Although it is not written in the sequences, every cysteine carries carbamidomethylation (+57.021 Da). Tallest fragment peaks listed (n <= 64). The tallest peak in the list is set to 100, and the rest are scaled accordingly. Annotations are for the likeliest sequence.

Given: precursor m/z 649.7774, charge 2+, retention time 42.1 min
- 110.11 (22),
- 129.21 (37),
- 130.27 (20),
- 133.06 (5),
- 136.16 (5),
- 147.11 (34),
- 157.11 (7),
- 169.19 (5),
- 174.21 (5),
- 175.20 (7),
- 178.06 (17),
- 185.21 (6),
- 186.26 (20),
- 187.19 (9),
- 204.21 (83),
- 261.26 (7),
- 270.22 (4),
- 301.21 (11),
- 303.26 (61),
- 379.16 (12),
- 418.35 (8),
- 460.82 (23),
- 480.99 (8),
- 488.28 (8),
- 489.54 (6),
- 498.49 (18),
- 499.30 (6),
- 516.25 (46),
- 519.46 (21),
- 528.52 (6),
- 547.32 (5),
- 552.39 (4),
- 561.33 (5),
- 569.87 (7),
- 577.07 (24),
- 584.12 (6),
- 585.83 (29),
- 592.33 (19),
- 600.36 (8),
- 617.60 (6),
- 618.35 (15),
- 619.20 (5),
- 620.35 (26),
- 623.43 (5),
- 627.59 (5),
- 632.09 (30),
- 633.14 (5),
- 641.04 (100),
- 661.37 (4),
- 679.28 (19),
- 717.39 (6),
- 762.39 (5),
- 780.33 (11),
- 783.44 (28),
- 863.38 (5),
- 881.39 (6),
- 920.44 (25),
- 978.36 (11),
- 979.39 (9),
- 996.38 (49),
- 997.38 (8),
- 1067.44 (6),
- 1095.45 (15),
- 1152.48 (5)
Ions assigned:
147.11	y1
204.21	y2
303.26	y3
418.35	y4
519.46	y5
620.35	y6
783.44	y7
920.44	y8
460.82	y8++
569.87	y9++
379.16	b2
516.25	b3
679.28	b4
780.33	b5
881.39	b6
996.38	b7
1095.45	b8
1152.48	b9
129.21	y1-H2O
186.26	y2-H2O
661.37	b4-H2O
762.39	b5-H2O
863.38	b6-H2O
978.36	b7-H2O
133.06	a1
488.28	a3
1067.44	a8
641.04	parent-H2O++
110.11	imm H
136.16	imm Y
997.38	b7 isotope
Top hit: CW(diox)HYTTDVGK
Certainty: highly likely, 90%
Calculated monoisotopic mass: 1297.5397 Da
Share of listed intensity explained: 69%
Neutral mass: 1297.540 Da
Order not fixed by the main ion series: none

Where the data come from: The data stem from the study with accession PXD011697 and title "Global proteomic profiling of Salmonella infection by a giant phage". Organism: Salmonella phage SPN3US. Conditions of this sample: material: cells; medium: M9CA medium with glucose. The enzyme used for digestion was trypsin. The mass spectrometer was Orbitrap Fusion Lumos. The fragment scans are low resolution (about ±0.5 m/z).